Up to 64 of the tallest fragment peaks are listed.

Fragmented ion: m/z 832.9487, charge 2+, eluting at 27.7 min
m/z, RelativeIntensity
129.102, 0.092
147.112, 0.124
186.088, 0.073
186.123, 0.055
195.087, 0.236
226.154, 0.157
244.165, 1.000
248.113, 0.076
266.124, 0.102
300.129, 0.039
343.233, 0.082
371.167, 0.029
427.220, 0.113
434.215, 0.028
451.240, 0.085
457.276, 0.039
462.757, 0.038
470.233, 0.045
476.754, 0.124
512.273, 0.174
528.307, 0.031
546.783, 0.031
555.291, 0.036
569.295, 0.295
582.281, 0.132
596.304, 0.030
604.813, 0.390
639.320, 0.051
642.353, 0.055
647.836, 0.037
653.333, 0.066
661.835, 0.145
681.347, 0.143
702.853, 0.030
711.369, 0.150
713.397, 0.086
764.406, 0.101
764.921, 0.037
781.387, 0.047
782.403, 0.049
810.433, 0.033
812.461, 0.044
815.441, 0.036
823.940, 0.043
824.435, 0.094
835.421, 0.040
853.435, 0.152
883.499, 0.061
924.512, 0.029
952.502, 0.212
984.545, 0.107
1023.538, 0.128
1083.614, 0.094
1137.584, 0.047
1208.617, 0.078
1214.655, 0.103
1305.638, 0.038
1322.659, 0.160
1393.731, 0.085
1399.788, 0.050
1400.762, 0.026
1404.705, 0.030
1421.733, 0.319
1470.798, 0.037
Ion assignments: 244.165 is y2, 604.813 is b12^2, 1421.733 is b14, 569.295 is b11^2, 195.087 is b2, 952.502 is b9, 512.273 is b10^2, 1322.659 is b13, 226.154 is y2-H2O, 853.435 is b8, 711.369 is b14^2, 661.835 is b13^2, 681.347 is b6, 582.281 is b5, 1023.538 is b10, 476.754 is b9^2, 147.112 is y1, 427.220 is b8^2, 984.545 is y10, 1214.655 is y12, 266.124 is b3, 1083.614 is y11, 824.435 is precursor-NH3^2, 129.102 is y1-H2O, 713.397 is y7, 451.240 is b4, 1393.731 is a14, 343.233 is y3, 1208.617 is b12, 248.113 is b3-H2O, 186.088 is internal AN, 883.499 is y9, 642.353 is y6, 782.403 is b7, 1137.584 is b11, 812.461 is y8, 823.940 is precursor-H2O^2, 835.421 is b8-H2O, 300.129 is internal NAN, 457.276 is y4, 1305.638 is b13-NH3, 1470.798 is y14, 596.304 is b12-NH3^2, 702.853 is b14-NH3^2, 1404.705 is b14-NH3, 371.167 is internal ANAN, 924.512 is a9, 434.215 is b4-NH3
First choice: HGAK[Carbamidomethyl]MVTAVANANVPK
Est. probability: 90%
Could also be: -
Molecular formula: C71H121N23O21S | Theoretical neutral mass: 1663.8828 Da | Bond coverage: 14 of 15 | Neutral mass: 1663.883 Da | Order not shown by the fragments: H1-G2

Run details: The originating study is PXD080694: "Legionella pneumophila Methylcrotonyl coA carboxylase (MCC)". Species listed for the study: Legionella pneumophila subsp. pneumophila and Legionella pneumophila subsp. pneumophila str. Philadelphia 1. Conditions of this sample: strain: Philadelphia 1 (ATCC 33152); extract: StrepXT affinity purification, SDS-PAGE gel band. Digestion was done with trypsin. Spectra from Orbitrap Exploris 240.